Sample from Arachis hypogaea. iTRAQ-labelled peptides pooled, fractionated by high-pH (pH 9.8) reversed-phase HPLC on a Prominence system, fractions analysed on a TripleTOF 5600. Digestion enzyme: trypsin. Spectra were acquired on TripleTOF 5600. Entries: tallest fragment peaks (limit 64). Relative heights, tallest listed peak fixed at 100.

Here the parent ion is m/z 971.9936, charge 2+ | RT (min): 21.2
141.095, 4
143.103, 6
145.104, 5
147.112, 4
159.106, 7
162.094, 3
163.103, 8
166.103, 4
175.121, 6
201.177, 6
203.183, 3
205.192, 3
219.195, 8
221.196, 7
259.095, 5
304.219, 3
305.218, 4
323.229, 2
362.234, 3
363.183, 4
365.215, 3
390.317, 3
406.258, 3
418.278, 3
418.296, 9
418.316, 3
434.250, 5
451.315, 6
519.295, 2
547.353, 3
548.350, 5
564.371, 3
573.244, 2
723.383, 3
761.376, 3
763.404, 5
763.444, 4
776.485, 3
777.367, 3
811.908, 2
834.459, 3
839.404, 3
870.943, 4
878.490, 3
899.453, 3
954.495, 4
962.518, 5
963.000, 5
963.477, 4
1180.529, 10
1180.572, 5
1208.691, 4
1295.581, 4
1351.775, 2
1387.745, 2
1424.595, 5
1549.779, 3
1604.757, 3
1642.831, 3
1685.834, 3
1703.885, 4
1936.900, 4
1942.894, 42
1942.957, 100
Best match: (itraq8)-LTEDAQGFTSPEGMR
ID confidence: 0.90
Modifications: an iTRAQ 8-plex tag on the N-terminus | Elemental formula: C75[13C]7H131N22[15N]O29S | Theoretical neutral mass: 1941.9409 Da | Explained intensity: 40% | Bond coverage: 9 of 14 | Measured neutral mass: 1941.973 Da
Ions assigned:
175.121 y1
363.183 y3
777.367 y7
1180.529 y11
1295.581 y12
1424.595 y13
418.296 b1
763.404 b4
834.459 b5
962.518 b6
963.477 precursor-NH3++
1942.957 precursor